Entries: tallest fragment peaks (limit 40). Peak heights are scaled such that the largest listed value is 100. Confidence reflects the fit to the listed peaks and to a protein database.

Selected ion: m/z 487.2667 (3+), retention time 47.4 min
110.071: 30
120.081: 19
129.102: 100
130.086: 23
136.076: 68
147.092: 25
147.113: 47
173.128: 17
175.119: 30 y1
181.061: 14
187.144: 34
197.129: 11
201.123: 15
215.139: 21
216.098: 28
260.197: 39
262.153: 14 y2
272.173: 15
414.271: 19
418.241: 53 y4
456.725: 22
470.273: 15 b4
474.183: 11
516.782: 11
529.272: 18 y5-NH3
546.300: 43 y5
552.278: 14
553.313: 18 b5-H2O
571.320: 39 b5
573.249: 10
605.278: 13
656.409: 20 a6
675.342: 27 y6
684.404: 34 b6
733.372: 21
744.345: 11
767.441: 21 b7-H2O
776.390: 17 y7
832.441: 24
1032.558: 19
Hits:
1. DRVVTLTEQGVSR (99%)
Formula: C60H106N20O22
Monoisotopic mass: 1458.7791 Da
Precursor error: -0.5 ppm
Matched intensity: 34%
Backbone bonds with an ion: 8 of 12
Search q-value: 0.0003
Observed mass: 1458.778 Da
Order not shown by the fragments: D1-V4, G10-V11
Likely co-fragmented peptide: SQTLTVVKDDDIK, 3+, precursor 487.93. Ions: y1 147.113, b2 216.098, y2 260.197, y5 605.278, y6 733.372, y7 832.441, y9 1032.558

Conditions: For digestion, trypsin was used. Note that the data were acquired on Orbitrap Exploris 480 with HCD fragmentation.